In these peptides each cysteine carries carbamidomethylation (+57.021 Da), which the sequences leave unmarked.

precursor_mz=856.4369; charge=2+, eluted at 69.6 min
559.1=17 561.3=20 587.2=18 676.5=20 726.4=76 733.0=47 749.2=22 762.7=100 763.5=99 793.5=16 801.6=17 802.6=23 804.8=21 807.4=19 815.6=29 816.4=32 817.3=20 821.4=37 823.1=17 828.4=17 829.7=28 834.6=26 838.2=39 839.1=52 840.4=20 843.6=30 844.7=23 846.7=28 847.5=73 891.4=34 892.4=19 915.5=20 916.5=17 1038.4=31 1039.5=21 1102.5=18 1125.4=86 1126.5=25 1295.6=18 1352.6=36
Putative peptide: LFVGGLSFNTDEGSLR - 99%
Mass error: +0.9 ppm
Matched intensity: 38%
Cleavages seen: 7 of 15
Assigned peaks:
559.1=17[?] 561.3=20[y(5)] 587.2=18[b(6)] 676.5=20[?] 726.4=76[y(14)^2] 733.0=47[?] 749.2=22[?] 762.7=100[?] 763.5=99[?] 793.5=16[?] 801.6=17[?] 802.6=23[?] 804.8=21[?] 807.4=19[?] 815.6=29[?] 816.4=32[?] 817.3=20[?] 821.4=37[b(8)] 823.1=17[?] 828.4=17[?] 829.7=28[?] 834.6=26[?] 838.2=39[?] 839.1=52[?] 840.4=20[?] 843.6=30[?] 844.7=23[?] 846.7=28[?] 847.5=73[prec-18^2] 891.4=34[y(8)] 892.4=19[y(8) isotope] 915.5=20[?] 916.5=17[?] 1038.4=31[y(9)] 1039.5=21[y(9) isotope] 1102.5=18[?] 1125.4=86[y(10)] 1126.5=25[y(10) isotope] 1295.6=18[y(12)] 1352.6=36[y(13)]

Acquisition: Digestion protease: trypsin. Fragmentation technique: CID. Fragments were measured at unit resolution, so match them within 0.5 m/z.